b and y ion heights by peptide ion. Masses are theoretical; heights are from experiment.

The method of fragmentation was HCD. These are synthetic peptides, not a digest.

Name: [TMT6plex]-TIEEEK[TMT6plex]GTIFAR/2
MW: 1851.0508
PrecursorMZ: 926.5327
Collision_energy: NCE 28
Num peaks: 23
175.12 100 y1
246.16 20 y2
331.22 80 b1
393.22 28 y3
444.30 52 b2
506.31 16 y4
511.32 46 y7²⁺
573.34 55 b3
575.84 35 y8²⁺
640.36 39 y9²⁺
664.38 26 y6
702.39 35 b4
704.89 13 y10²⁺
730.42 20 b9²⁺
761.43 12 y11²⁺
803.96 20 b10²⁺
831.43 60 b5
839.48 48 b11²⁺
1021.64 41 y7
1150.68 25 y8
1279.72 23 y9
1408.76 19 y10
1459.84 14 b9

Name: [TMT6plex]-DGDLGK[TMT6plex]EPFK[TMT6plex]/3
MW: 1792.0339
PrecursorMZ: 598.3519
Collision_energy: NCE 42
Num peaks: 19
345.20 37 b1
376.28 47 y1
402.22 8 b2
517.25 100 b3
522.81 16 b6²⁺
523.34 16 y2
553.85 4 y5²⁺
582.36 10 y6²⁺
587.33 24 b7²⁺
620.40 95 y3
630.33 12 b4
635.86 4 b8²⁺
638.91 25 y7²⁺
687.35 11 b5
696.42 2 y8²⁺
709.39 3 b9²⁺
724.93 11 y9²⁺
749.44 13 y4
1173.65 2 b7

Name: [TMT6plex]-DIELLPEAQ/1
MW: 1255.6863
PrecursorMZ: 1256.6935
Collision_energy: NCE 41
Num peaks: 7
147.08 2 y1
218.11 2 y2
345.20 45 b1
458.28 23 b2
587.32 100 b3
700.41 17 b4
813.49 2 b5

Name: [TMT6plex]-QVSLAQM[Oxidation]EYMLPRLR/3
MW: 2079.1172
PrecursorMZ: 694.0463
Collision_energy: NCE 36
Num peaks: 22
175.12 92 y1
271.18 20 y4²⁺
288.20 17 y2
327.72 10 y5²⁺
358.23 56 b1
393.24 8 y6²⁺
444.30 2 y3
457.30 41 b2
474.78 47 y7²⁺
539.30 13 y8²⁺
541.36 41 y4
544.33 70 b3
654.44 16 y5
657.41 100 b4
728.45 87 b5
785.48 15 y6
856.51 34 b6
896.97 3 b13²⁺
948.54 14 y7
953.51 3 b14²⁺
1077.59 7 y8
1132.59 4 b8

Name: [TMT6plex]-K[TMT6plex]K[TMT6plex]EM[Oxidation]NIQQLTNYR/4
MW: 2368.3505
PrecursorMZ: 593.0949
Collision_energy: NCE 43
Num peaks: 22
175.12 87 y1
294.22 10 b1²⁺
315.57 9 b2³⁺
338.18 25 y2
358.58 51 b3³⁺
407.59 7 b4³⁺
445.61 37 b5³⁺
452.23 34 y3
472.85 4 b2²⁺
483.30 12 b6³⁺
525.99 13 b7³⁺
537.37 34 b3²⁺
553.27 100 y4
587.43 7 b1
610.89 6 b4²⁺
666.36 81 y5
667.91 21 b5²⁺
724.45 7 b6²⁺
788.48 7 b7²⁺
794.42 81 y6
922.47 46 y7
1149.60 4 y9

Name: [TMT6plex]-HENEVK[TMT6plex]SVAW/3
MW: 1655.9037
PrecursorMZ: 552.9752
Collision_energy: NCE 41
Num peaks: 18
184.12 10 b1²⁺
205.10 65 y1
248.64 21 b2²⁺
276.13 29 y2
305.66 96 b3²⁺
367.23 97 b1
370.18 100 b4²⁺
419.72 8 b5²⁺
496.27 59 b2
598.35 66 b6²⁺
610.31 50 b3
641.86 56 b7²⁺
691.40 16 b8²⁺
726.91 4 b9²⁺
739.36 90 b4
819.49 17 y5
838.43 17 b5
918.56 4 y6

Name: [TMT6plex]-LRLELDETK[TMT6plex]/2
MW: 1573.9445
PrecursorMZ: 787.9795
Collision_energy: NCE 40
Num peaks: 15
343.25 100 b1
376.28 14 y1
477.32 10 y2
499.36 9 b2
606.37 17 y3
616.86 2 y8²⁺
721.39 4 y4
741.48 8 b4
834.48 5 y5
854.57 3 b5
963.52 3 y6
969.59 36 b6
1076.60 5 y7
1098.64 5 b7
1199.68 3 b8

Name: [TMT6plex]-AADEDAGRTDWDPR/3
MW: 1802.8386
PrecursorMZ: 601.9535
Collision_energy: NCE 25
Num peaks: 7
175.12 1 y1
272.17 55 y2
487.27 1 b3
537.26 2 y9²⁺
616.29 3 b10²⁺
731.34 4 b5
766.84 100 b12²⁺

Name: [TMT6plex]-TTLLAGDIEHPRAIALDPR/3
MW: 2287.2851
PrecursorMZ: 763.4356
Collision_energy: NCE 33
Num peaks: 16
175.12 27 y1
272.17 100 y2
331.22 6 b1
432.27 8 b2
545.35 9 b3
658.43 7 b4
729.47 3 b5
786.49 1 b6
895.01 1 b15²⁺
901.52 8 b7
951.55 1 b16²⁺
1009.07 12 b17²⁺
1014.60 2 b8
1143.65 4 b9
1280.70 1 b10
1789.02 1 b15

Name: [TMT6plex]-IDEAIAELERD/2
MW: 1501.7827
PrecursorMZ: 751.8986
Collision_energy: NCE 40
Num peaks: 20
134.04 2 y1
290.15 77 y2
343.25 45 b1
419.19 12 y3
458.28 93 b2
532.27 50 y4
587.32 55 b3
658.36 100 b4
661.32 7 y5
685.38 10 b10²⁺
732.35 15 y6
771.45 60 b5
842.48 43 b6
845.44 8 y7
916.47 23 y8
971.52 43 b7
1045.52 47 y9
1084.61 6 b8
1160.54 25 y10
1213.65 7 b9

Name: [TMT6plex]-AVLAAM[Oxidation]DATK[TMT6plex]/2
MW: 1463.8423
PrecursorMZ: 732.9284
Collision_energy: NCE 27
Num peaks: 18
301.21 51 b1
376.28 32 y1
400.28 80 b2
477.32 21 y2
513.36 69 b3
548.36 100 y3
584.40 57 b4
655.43 30 b5
663.39 24 y4
802.47 9 b6
810.42 14 y5
881.46 27 y6
917.50 41 b7
952.50 28 y7
988.53 7 b8
1065.58 24 y8
1089.58 8 b9
1164.65 16 y9

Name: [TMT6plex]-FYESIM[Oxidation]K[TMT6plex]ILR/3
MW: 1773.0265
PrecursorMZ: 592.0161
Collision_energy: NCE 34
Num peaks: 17
175.12 100 y1
288.20 6 y2
377.24 21 b1
379.78 10 y4²⁺
401.29 5 y3
453.29 2 y5²⁺
509.84 2 y6²⁺
540.30 9 b2
553.35 23 y7²⁺
617.87 4 y8²⁺
669.34 21 b3
687.38 18 b7²⁺
699.40 11 y9²⁺
743.92 18 b8²⁺
756.38 16 b4
800.46 21 b9²⁺
869.46 5 b5

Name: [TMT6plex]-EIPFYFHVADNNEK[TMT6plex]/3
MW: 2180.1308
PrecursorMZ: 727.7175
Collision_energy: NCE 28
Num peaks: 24
359.21 3 b1
376.28 14 y1
472.30 11 b2
505.32 8 y2
509.77 3 y7²⁺
578.30 22 y8²⁺
582.31 100 b7²⁺
619.36 8 y3
631.84 64 b8²⁺
651.84 6 y9²⁺
667.36 28 b9²⁺
716.42 14 b4
724.87 31 b10²⁺
733.40 22 y4
781.90 6 b11²⁺
838.92 6 b12²⁺
848.43 25 y5
855.43 3 y12²⁺
879.48 19 b5
903.44 6 b13²⁺
919.47 69 y6
1018.54 22 y7
1026.55 36 b6
1155.60 3 y8